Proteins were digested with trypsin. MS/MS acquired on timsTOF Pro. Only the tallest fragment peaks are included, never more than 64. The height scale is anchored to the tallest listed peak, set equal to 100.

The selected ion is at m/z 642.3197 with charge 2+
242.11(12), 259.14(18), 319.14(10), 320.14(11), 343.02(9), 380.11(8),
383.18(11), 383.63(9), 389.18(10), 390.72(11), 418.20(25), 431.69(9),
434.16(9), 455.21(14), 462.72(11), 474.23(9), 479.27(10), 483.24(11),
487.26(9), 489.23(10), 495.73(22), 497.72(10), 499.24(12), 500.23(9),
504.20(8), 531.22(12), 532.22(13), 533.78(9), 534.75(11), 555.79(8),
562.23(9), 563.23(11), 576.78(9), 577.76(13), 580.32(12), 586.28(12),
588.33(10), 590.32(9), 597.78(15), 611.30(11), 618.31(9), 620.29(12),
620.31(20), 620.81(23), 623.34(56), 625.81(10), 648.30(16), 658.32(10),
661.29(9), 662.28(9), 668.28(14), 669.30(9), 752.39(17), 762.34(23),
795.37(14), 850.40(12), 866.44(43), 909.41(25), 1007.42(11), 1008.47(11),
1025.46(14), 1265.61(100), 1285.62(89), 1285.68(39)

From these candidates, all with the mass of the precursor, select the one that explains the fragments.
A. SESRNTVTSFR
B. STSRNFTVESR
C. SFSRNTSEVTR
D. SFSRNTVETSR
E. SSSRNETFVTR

The answer is E.

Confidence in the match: almost certain
Marked peaks:
259.14,y2-17
418.20,b4
455.21,b8^2+
495.73,b9-18^2+
623.34,y5
661.29,b6
752.39,y6
762.34,b7
866.44,y7
909.41,b8
1008.47,b9